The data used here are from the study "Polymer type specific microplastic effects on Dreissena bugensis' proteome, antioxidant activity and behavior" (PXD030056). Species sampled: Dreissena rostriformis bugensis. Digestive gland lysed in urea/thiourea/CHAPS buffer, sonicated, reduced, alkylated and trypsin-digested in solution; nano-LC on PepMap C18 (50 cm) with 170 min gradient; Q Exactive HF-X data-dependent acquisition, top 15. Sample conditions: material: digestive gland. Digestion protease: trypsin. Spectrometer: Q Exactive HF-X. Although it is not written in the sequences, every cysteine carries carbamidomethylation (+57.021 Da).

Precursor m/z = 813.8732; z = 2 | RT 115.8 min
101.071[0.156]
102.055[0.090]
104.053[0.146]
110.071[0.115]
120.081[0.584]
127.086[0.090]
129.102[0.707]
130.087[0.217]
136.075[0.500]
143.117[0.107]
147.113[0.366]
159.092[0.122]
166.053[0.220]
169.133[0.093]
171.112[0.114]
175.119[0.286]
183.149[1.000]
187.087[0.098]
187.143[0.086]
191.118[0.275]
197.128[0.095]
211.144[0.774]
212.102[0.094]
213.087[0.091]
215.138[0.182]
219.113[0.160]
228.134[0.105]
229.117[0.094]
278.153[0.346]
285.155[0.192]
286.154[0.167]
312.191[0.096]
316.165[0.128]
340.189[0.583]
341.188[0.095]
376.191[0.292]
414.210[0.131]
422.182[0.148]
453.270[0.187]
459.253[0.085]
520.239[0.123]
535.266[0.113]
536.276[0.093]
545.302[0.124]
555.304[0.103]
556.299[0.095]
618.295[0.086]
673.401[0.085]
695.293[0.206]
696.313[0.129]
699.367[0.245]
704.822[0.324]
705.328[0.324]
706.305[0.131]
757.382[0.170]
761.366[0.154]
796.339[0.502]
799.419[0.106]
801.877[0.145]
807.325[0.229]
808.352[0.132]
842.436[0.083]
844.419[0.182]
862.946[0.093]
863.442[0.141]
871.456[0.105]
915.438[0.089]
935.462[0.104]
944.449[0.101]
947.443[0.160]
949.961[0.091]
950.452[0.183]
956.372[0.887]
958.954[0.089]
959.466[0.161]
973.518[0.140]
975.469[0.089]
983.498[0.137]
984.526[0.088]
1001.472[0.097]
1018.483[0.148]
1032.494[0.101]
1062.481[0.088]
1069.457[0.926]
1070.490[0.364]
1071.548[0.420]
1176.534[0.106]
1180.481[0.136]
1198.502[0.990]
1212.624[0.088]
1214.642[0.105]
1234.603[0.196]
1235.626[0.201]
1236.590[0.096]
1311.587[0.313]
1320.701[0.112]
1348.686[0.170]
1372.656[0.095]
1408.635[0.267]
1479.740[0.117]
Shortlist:
1. AFPLELCTCLCSR (0.99)
Modifications: only the fixed ones
Formula: C68H111N19O21S3
Monoisotopic mass: 1625.7364 Da
Precursor mass error: -2.8 ppm
Explained intensity: 33%
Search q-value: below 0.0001
Precursor neutral mass: 1625.732 Da
Order not fixed by the main ion series: A1-F2, C11-S12
Ion assignments: 102.055 = imm E, 120.081 = imm F, 175.119 = y1, 191.118 = a2, 219.113 = b2, 316.165 = b3, 422.182 = y3, 453.270 = PLEL internal, 535.266 = y4, 695.293 = y5, 696.313 = y11-NH3++, 704.822 = y11++, 705.328 = y11++ M+1, 796.339 = y6, 956.372 = y7, 1069.457 = y8, 1180.481 = y9-H2O, 1198.502 = y9, 1311.587 = y10, 1408.635 = y11